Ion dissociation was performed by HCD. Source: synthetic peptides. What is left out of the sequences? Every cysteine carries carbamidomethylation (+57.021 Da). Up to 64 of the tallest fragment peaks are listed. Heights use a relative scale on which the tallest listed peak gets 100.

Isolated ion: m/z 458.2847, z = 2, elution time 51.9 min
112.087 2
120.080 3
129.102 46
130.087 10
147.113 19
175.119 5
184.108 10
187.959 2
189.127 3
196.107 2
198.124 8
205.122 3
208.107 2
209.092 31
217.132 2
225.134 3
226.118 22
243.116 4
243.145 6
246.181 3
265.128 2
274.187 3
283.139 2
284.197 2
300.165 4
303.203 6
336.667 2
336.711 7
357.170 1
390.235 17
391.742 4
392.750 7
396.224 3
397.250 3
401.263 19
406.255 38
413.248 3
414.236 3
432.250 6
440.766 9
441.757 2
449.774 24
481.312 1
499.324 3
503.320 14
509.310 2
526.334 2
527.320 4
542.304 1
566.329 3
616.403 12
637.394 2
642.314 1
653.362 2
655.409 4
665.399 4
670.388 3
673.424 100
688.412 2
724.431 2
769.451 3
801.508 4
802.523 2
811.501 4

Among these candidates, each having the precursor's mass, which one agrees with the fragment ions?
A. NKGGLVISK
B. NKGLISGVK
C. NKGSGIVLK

B, peptide NKGLISGVK. The number of matched b and y ions is 8 for A, 14 for B and 8 for C.

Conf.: 99%
Peak labels: y(7) 673.424 | y(1)-H2O 129.102 | precursor-NH3++ 449.774 | b(2)-NH3 226.118 | y(1) 147.113 | y(8)++ 401.263 | y(4) 390.235 | y(5) 503.320 | y(6) 616.403 | y(1)-NH3 130.087 | b(4)-H2O++ 198.124 | y(8)-NH3++ 392.750 | b(2) 243.145 | y(3) 303.203 | b(3) 300.165 | y(7)-H2O 655.409 | b(2)-H2O 225.134 | b(7) 670.388 | y(2) 246.181 | b(4)-NH3 396.224 | b(8) 769.451 | b(4) 413.248 | b(3)-NH3 283.139 | b(5)-NH3 509.310 | int. GLI 284.197 | b(5) 526.334 | b(7)-NH3 653.362